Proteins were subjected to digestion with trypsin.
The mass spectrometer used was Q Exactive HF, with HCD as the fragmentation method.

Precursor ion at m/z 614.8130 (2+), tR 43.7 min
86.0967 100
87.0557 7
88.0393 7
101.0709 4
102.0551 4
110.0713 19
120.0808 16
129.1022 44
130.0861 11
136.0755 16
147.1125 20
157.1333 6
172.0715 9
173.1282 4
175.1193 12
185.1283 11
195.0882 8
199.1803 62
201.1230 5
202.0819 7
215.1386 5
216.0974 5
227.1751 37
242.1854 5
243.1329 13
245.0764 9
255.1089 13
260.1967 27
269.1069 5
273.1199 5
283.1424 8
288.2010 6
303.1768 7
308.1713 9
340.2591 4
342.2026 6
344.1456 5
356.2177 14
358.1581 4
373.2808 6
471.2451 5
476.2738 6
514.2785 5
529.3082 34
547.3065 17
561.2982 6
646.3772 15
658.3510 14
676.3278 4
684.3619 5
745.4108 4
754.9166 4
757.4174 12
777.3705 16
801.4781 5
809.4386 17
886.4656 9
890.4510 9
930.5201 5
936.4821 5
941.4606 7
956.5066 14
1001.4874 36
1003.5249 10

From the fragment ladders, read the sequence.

A neutral mass of 1227.611 Da follows from the precursor at m/z 614.8130 with charge 2+.

y ladder, read from the C-terminal end, beginning with water plus a proton (19.018):
y1 147.1125: +128.0947 = K
y2 260.1967: +113.0842 = L/I
y4 476.2738: +216.0771 = a gap that could be C + L/I, or D + T, or E + S
y5 547.3065: +71.0327 = A
y6 646.3772: +99.0707 = V
y7 809.4386: +163.0614 = Y
y8 956.5066: +147.0680 = F
Remainder from the last y ion to MH+: 272.11 = a gap of unknown composition

b series, reading in from the N-terminus, initial value a proton (1.007):
b2 172.0715: +171.0642 = a gap that could be G + N
b3 273.1199: +101.0484 = T

Together the steps give [gap 171.0642]TFYVA[gap 216.0771]LK, with each open stretch written as its mass. I and L are not distinguished.

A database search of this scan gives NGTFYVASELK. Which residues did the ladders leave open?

The gap of 171.0642 is NG, calculated 171.064.
The gap of 216.0771 is SE, calculated 216.075.
Whole peptide: calculated 1227.614 Da, measured 1227.611.

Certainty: 99%
Assignments: {"L/I immonium": 86.10, "a1": 87.06, "E immonium": 102.06, "F immonium": 120.08, "y1-18": 129.10, "y1-17": 130.09, "Y immonium": 136.08, "y1": 147.11, "b2": 172.07, "y2-18": 242.19, "b3-18": 255.11, "y2": 260.20, "b3": 273.12, "y4": 476.27, "y5": 547.31, "y6": 646.38, "y7": 809.44, "y8": 956.51}